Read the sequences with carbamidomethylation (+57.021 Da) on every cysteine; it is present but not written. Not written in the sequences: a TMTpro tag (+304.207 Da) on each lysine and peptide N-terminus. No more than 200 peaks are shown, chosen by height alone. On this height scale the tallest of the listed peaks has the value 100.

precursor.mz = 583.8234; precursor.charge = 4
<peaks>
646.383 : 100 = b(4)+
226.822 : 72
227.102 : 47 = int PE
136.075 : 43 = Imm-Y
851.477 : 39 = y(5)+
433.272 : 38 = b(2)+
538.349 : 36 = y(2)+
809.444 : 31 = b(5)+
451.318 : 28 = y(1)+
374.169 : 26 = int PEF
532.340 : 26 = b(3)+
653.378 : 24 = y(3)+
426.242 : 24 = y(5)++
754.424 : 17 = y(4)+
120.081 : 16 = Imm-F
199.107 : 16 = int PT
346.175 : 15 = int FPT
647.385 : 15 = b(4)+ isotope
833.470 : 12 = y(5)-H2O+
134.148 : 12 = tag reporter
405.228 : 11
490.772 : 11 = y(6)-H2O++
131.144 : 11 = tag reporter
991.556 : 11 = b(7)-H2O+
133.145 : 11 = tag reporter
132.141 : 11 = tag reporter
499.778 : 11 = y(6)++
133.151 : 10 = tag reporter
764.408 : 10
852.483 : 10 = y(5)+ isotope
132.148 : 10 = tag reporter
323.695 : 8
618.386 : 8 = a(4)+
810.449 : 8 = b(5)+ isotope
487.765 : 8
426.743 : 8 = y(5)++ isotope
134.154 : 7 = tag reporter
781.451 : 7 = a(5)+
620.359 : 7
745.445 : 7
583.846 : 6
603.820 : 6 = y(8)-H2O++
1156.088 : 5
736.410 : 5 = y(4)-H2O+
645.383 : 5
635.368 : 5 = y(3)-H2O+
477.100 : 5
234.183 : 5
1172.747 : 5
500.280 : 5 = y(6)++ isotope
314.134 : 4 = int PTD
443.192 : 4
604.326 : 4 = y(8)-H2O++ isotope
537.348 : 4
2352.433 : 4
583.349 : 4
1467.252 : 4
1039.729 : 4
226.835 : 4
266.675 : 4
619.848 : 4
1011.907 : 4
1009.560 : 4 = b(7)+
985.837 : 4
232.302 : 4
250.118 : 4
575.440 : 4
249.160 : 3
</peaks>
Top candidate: GAVNYLSVPEFPTDSK (prob. 0.99)
Modifications: only the fixed ones
Molecular formula: C94[13C]14H168N20[15N]4O32
Precursor error: +1.6 ppm
Cleavages seen: 11 of 15
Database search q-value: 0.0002
Neutral mass: 2331.264 Da

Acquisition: Protease for the digest: trypsin. Instrument for these spectra: Orbitrap Fusion Lumos.